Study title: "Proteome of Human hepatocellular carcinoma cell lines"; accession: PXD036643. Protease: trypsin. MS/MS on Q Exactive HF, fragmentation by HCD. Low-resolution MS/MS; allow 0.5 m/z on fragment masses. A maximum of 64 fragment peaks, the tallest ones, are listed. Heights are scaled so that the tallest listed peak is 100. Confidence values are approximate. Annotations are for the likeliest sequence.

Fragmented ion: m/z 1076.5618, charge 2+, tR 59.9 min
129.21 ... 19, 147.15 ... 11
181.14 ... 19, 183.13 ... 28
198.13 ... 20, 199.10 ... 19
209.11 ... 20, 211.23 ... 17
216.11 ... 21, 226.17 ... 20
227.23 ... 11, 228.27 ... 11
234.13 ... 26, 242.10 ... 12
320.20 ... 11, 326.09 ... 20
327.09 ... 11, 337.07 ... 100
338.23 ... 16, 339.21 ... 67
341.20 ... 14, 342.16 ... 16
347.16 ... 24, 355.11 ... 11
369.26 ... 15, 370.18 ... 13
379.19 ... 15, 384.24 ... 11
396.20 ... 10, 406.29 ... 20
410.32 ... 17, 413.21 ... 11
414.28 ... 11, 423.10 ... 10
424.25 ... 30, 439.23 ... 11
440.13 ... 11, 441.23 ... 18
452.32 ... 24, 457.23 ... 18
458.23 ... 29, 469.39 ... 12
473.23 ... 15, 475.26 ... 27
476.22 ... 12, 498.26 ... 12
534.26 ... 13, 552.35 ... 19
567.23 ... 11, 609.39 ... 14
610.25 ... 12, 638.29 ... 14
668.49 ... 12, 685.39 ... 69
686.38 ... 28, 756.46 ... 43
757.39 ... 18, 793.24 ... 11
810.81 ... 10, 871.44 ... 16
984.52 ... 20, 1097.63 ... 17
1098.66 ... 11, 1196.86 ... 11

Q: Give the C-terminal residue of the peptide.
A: That is lysine (K).

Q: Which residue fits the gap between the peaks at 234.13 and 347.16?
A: The distance between the peaks is 113.03, which fits the residue mass of leucine or isoleucine (L/I), 113.08.

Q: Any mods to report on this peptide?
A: Negative.

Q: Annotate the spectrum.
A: 147.15: y_1 +K | 234.13: y_2 +S | 347.16: y_3 +L | 475.26: y_4 +Q | 685.39: y_6 +PI | 756.46: y_7 +A | 871.44: y_8 +D | 984.52: y_9 +L | 1097.63: y_10 +L | 355.11: b_3 +EPQ | 216.11: y_2-18 | 457.23: y_4-18 | 458.23: y_4-17 | 209.11: b_2-18 | 337.07: b_3-18 | 424.25: b_4-18 | 476.22: y_4 M+1 | 686.38: y_6 M+1 | 757.39: y_7 M+1 | 1098.66: y_10 M+1

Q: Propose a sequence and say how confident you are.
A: {"EPQSQGNSQVLLDAPIQLSK": "very strong, 99%"}

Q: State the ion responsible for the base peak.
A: The ion b_3-18 gives the peak at m/z 337.07; it corresponds to the first 3 residues (EPQ), charge 1+ after loss of water.

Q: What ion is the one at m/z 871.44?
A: The identity of the m/z 871.44 peak is y_8: the last 8 residues (DAPIQLSK), charge 1+.

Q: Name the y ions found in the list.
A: y1, y2, y3, y4, y6, y7, y8, y9 and y10.

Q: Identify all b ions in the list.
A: b3.